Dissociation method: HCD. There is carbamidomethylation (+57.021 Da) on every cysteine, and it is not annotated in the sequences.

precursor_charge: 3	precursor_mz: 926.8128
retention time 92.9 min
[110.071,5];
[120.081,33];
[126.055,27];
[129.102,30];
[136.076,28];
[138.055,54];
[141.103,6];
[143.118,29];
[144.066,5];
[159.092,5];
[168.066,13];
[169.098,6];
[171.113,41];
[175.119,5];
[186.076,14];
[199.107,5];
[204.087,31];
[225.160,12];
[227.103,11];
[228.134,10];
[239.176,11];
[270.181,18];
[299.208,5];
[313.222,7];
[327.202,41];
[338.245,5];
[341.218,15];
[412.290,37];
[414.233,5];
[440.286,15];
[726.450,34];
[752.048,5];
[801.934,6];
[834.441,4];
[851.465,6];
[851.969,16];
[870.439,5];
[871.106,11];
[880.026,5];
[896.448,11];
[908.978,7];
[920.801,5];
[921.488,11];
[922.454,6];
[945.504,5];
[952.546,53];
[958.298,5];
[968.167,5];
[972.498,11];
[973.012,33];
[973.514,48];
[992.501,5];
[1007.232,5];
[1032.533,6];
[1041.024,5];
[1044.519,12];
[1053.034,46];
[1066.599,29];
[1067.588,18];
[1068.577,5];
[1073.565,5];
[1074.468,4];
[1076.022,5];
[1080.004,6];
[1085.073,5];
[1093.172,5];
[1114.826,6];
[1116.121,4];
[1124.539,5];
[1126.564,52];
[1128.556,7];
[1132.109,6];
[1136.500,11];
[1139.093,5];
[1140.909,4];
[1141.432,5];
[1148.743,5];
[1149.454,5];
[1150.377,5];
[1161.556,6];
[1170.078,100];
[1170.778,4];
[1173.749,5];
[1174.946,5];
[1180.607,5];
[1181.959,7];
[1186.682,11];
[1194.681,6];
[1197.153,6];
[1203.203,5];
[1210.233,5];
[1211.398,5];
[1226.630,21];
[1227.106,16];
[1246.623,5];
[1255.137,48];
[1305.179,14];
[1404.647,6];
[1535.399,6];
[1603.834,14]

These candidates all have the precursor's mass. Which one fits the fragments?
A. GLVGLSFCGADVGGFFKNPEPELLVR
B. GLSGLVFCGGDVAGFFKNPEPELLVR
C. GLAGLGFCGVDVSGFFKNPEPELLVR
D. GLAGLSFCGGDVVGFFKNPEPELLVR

GLVGLSFCGADVGGFFKNPEPELLVR, choice A. Matched b and y ions stand at 18 for A, 9 for B, 7 for C and 6 for D.

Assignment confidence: confident
Annotated peaks: y21++ = 1170.078; y8 = 952.546; y20++ = 1126.564; y23++ = 1255.137; y18++ isotope = 973.514; y19++ = 1053.034; b4 = 327.202; b2 = 171.113; a5 = 412.290; y6 = 726.450; Imm-F = 120.081; y18++ = 973.012; y9 = 1066.599; a2 = 143.118; y22++ = 1226.630; b3 = 270.181; b5 = 440.286; y19-NH3++ = 1044.519; int PE = 227.103; y16++ = 908.978; y14++ = 801.934; y21-NH3++ = 1161.556; y15++ = 851.465; y10 = 1194.681; a4 = 299.208; int PE-CO = 199.107; y1 = 175.119; y23-NH3++ = 1246.623; precursor-H2O+++ = 920.801